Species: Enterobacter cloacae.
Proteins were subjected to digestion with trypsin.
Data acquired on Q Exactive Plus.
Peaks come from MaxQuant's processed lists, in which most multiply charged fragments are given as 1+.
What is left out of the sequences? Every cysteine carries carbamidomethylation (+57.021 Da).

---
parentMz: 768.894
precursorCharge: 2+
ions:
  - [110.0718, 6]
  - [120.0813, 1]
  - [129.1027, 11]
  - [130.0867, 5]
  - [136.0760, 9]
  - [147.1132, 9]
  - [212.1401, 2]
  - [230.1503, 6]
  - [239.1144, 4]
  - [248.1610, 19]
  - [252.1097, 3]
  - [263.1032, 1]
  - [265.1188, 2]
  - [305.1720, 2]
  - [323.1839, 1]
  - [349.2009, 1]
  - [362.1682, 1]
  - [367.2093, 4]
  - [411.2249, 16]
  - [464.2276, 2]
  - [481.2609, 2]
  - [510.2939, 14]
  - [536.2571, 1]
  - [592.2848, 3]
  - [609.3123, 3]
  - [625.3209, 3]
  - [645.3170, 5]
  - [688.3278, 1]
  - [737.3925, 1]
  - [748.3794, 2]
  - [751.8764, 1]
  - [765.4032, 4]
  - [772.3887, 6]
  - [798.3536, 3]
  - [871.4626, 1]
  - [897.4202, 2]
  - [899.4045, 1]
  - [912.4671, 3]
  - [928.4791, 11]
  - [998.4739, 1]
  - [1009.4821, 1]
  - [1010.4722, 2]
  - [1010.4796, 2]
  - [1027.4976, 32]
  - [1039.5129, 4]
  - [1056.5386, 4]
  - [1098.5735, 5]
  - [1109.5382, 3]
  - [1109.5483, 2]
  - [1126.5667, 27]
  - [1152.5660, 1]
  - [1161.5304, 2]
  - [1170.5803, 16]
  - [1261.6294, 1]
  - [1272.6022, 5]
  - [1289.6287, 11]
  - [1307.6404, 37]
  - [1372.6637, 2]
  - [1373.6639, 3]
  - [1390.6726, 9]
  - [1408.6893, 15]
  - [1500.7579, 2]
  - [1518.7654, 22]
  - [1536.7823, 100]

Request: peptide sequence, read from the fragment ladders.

Neutral mass 1535.773 Da (precursor m/z 768.894, 2+).

y-ion series, C-terminus onward, starting at 19.018 (water plus a proton):
y1 147.1132: +128.0954 = K
y2 248.1610: +101.0478 = T
y3 411.2249: +163.0639 = Y
y4 510.2939: +99.0690 = V
y5 625.3209: +115.0270 = D
y6 772.3887: +147.0678 = F
y7 871.4626: +99.0739 = V
y8 928.4791: +57.0165 = G
y9 1056.5386: +128.0595 = Q
y10 1170.5803: +114.0417 = N
y11 1307.6404: +137.0601 = H
y12 1408.6893: +101.0489 = T
Last y ion to MH+: 128.09 = K

b series (read from the N-terminus; start 1.007, a proton):
b2 230.1503: +229.1430 = possibly K + T
b3 367.2093: +137.0590 = H
b5 609.3123: +242.1030 = possibly N + Q
b 765.4032: +156.0909 = possibly R, or G + V
b 912.4671: +147.0639 = F
b 1027.4976: +115.0305 = D
b 1126.5667: +99.0691 = V
b 1289.6287: +163.0620 = Y
b 1390.6726: +101.0439 = T
How far from the last b ion to MH+ minus water? 128.10 = K

The matching peptide is KTHNQGVFDVYTK; 1535.773 Da is its calculated mass.

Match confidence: almost certain
Peak labels: prec (1536.7823); y11 (1307.6404); b9 (1027.4976); b10 (1126.5667); y2 (248.1610); y3 (411.2249); y10 (1170.5803); y12 (1408.6893); y4 (510.2939); b11 (1289.6287); y1-H2O (129.1027); y8 (928.4791); y1 (147.1132); Imm-Y (136.0760); b12 (1390.6726); b2 (230.1503); Imm-H (110.0718); y6 (772.3887); b11^2+ (645.3170); b11-NH3 (1272.6022); a10 (1098.5735); y1-NH3 (130.0867); b7 (765.4032); b3 (367.2093); y9 (1056.5386); y9-NH3 (1039.5129); TH internal (239.1144); y5 (625.3209); HN internal (252.1097); b5 (609.3123); b5-NH3 (592.2848); b8 (912.4671); b10-NH3 (1109.5382); b9-NH3 (1010.4722); b7-NH3 (748.3794); b4-NH3 (464.2276); b2-H2O (212.1401); YT internal (265.1188); b12-H2O (1372.6637); y10-H2O (1152.5660); b3-H2O (349.2009); y7 (871.4626); FD internal (263.1032); b9-H2O (1009.4821); a11 (1261.6294); Imm-F (120.0813)